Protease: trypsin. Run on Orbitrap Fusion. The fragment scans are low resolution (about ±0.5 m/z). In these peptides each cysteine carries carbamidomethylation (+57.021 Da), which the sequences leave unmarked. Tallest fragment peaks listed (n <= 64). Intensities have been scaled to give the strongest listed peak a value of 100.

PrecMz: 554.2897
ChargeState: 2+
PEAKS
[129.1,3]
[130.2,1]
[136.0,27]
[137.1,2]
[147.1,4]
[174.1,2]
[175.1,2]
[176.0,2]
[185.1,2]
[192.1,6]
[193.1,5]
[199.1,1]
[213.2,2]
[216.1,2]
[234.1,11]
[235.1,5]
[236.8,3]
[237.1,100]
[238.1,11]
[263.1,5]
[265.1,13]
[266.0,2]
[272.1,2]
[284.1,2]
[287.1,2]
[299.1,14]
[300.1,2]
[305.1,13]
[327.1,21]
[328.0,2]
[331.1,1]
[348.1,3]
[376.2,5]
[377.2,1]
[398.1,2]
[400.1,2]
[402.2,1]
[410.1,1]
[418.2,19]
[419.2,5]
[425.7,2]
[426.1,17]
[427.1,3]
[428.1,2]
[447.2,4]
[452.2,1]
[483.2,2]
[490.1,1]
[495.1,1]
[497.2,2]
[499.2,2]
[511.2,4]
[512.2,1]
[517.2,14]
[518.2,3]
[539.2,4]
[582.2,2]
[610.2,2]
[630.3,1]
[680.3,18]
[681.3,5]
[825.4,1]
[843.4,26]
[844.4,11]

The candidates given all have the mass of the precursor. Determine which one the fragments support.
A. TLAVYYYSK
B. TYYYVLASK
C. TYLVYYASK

(B)

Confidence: 99%
Fragment matches: y1 = 147.1, y2 = 234.1, y3 = 305.1, y4 = 418.2, y5 = 517.2, y6 = 680.3, y7 = 843.4, b2 = 265.1, b3 = 428.1, y1-18 = 129.1, a2 = 237.1, imm. Y = 136.0, y4 M+1 = 419.2, y5 M+1 = 518.2, y6 M+1 = 681.3, y7 M+1 = 844.4